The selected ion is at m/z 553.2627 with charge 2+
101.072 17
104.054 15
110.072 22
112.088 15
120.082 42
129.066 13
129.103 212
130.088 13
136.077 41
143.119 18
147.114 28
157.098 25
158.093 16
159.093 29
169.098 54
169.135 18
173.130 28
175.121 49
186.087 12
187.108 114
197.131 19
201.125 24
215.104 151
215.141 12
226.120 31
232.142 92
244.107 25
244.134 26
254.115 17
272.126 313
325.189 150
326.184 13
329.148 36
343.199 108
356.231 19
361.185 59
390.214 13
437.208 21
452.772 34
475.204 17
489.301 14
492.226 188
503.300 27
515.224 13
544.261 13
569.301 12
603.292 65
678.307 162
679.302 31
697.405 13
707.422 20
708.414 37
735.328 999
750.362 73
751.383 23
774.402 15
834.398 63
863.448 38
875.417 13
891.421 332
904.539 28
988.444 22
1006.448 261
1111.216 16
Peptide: VDGVGWMEGR (confidence 99%)
Modifications: none
Formula: C47H72N14O15S
Monoisotopic mass: 1104.5022 Da
Precursor mass error: +7.8 ppm
Protein match: Thiosulfate reductase (C3Y92_16355, A0A4P6HN92)
Residues: 354-363
Precursor neutral mass: 1104.511 Da
Ion assignments: y1 +R 175.121; y2 +G 232.142; y3 +E 361.185; y4 +M 492.226; y5 +W 678.307; y6 +G 735.328; y7 +V 834.398; y8 +G 891.421; y9 +D 1006.448; b2 +VD 215.104; b3 +G 272.126; y1-NH3 158.093; y4-NH3 475.204; y8-H2O^2 437.208; y9-H2O 988.444; b3-H2O 254.115; a2 187.108; a3 244.134; precursor-H2O^2 544.261; internal GV-CO 129.103; internal GV 157.098; internal DGVG 329.148; imm. M 104.054; imm. R-NH3 112.088; imm. W 159.093

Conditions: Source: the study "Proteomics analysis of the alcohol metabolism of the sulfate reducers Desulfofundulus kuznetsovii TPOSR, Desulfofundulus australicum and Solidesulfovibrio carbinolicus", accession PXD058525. The sample: material: cells; genotype: wild type; treatment: electron donor: ethanol; dose: 20 mM; medium: sulfate basal medium with cobalt and vitamin B12; time: mid-exponential phase. The digest was prepared with trypsin. The instrument was Orbitrap Exploris 480, and the fragmentation method was HCD.